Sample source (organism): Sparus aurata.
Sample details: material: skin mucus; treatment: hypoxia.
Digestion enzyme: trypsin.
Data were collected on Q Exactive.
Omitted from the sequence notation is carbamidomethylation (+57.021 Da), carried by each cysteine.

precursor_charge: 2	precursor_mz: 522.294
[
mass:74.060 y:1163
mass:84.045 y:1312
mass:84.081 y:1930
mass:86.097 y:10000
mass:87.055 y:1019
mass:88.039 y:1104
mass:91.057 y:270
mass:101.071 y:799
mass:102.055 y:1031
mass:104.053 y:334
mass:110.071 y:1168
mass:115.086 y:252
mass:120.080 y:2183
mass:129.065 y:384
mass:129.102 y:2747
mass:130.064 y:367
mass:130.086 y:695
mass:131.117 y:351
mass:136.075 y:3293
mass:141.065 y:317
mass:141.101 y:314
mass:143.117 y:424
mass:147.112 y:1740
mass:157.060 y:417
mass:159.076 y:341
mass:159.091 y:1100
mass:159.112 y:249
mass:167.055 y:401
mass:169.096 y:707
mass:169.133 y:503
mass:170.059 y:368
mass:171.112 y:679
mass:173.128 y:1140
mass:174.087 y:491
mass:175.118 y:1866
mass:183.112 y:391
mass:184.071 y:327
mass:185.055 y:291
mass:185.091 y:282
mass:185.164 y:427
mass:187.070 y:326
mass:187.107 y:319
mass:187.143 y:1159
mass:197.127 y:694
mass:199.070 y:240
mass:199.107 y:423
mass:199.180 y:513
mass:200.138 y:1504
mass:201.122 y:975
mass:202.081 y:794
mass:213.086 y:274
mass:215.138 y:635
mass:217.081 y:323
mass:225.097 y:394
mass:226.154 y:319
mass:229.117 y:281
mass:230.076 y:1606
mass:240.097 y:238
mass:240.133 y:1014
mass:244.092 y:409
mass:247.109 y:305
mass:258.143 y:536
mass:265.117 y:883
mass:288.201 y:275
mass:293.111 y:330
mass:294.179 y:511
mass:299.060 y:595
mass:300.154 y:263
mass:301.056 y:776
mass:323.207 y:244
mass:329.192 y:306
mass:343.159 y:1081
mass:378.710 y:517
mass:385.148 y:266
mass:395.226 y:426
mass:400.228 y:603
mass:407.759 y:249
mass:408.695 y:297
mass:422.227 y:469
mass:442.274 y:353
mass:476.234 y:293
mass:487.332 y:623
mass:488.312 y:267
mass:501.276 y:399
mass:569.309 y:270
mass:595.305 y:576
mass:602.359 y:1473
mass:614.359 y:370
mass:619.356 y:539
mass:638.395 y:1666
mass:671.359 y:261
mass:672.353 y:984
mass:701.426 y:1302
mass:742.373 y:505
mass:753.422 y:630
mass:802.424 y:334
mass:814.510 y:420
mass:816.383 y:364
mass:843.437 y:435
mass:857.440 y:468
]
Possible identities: {"NDLVDALKR": "98%"}
Modified residues: none | Molecular formula: C44H78N14O15 | Calculated monoisotopic mass: 1042.5771 Da | Explained intensity: 31% | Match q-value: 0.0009 | Protein: F-actin-capping protein subunit beta (CAPZB, A0A671TJJ0) | Residues: 268-276
Marked peaks:
  84.081 Imm-K-NH3
  86.097 Imm-L/I
  87.055 a1+
  88.039 Imm-D
  175.118 y1+
  202.081 a2+
  230.076 b2+
  300.154 internal DAL
  343.159 b3+
  407.759 y7++
  487.332 y4+
  602.359 y5+
  701.426 y6+
  814.510 y7+
Probably mixed in: YEDPVLGPR, charge 2, m/z 523.27; its peaks: b2+ 293.111, y3+ 329.192, y4+ 442.274, y6+ 638.395, y7+ 753.422